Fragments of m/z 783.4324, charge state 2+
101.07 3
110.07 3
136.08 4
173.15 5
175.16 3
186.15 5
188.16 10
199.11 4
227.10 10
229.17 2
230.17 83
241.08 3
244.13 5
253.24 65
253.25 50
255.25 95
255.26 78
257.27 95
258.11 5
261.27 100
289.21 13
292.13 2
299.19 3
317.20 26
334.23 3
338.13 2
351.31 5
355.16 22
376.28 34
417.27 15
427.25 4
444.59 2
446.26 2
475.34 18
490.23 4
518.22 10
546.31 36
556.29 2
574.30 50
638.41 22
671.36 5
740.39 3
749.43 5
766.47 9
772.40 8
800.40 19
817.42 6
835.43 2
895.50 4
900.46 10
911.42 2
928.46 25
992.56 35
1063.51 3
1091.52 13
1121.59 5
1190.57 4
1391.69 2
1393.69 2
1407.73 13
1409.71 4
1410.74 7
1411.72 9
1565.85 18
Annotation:
376.28  y1
475.34  y2
638.41  y3
766.47  y4
895.50  y5
992.56  y6
317.20  b1
574.30  b3
671.36  b4
800.40  b5
928.46  b6
1091.52  b7
749.43  y4-NH3
427.25  b2-H2O
556.29  b3-H2O
289.21  a1
417.27  a2
546.31  a3
772.40  a5
900.46  a6
1565.85  precursor
355.16  QEP internal
518.22  PEQY internal
101.07  Imm-Q
136.08  Imm-Y
230.17  tag ion
Best match: [TMT6plex]-SQEPEQYVK[TMT6plex], probability 99%
Modified residues: a TMT 6/10/11-plex tag on the N-terminus and a TMT 6/10/11-plex tag on K9
Mass error: -0.0 ppm
Source protein: Large subunit ribosomal protein L2 (MGAL_10B004757, A0A8B6DX81)
Species: Mytilus galloprovincialis
Observed mass: 1564.850 Da

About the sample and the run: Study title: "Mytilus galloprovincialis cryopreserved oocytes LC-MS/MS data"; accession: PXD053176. Sample organism: Mytilus galloprovincialis. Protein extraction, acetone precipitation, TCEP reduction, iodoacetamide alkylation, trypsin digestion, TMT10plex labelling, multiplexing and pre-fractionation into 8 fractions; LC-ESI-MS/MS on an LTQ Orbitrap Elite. Conditions of this sample: material: oocytes; multiplexed conditions: seawater control, DMSO 1.5 M, ethylene glycol 1.5 M, each cryoprotectant with flash freezing or monitored slow freezing; fraction: 3. Digested with trypsin. The peptides were measured on LTQ Orbitrap Elite.